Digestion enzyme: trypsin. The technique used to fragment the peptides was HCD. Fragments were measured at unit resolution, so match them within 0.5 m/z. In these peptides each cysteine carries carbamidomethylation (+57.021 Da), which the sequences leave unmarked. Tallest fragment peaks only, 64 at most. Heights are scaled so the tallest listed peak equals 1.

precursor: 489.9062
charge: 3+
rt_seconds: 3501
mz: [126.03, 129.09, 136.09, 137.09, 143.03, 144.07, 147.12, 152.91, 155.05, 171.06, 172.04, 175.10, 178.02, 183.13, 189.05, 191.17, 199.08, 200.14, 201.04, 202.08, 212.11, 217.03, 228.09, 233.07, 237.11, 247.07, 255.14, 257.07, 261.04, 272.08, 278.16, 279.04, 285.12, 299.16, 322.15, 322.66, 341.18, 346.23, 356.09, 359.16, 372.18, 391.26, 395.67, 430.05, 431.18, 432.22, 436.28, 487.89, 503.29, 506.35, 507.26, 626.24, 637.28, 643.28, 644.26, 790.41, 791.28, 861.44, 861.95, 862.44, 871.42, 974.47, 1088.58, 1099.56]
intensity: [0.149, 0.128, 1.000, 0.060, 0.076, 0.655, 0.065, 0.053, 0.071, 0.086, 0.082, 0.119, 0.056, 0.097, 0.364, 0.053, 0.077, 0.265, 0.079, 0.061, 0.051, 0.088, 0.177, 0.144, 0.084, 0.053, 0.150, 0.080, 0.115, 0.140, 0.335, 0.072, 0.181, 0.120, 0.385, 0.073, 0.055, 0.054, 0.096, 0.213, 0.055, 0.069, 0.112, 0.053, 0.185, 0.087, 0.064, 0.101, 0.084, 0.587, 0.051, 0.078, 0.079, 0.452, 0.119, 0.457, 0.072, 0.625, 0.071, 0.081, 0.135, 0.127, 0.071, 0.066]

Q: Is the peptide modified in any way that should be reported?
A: No, none to report.

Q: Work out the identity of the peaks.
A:
ion	m/z
y1	175.10
y2	272.08
y3	359.16
y4	506.35
y5	643.28
y5^2	322.15
y6	790.41
y6^2	395.67
y7	861.44
y7^2	431.18
y8	974.47
y8^2	487.89
y9	1088.58
b2	217.03
y2-17	255.14
y3-18	341.18
b2-18	199.08
a2	189.05
Imm-Y	136.09
y4 isotope	507.26
y5 isotope	644.26
y6 isotope	791.28

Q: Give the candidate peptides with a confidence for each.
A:
  DTYNIAFHFSPR 99%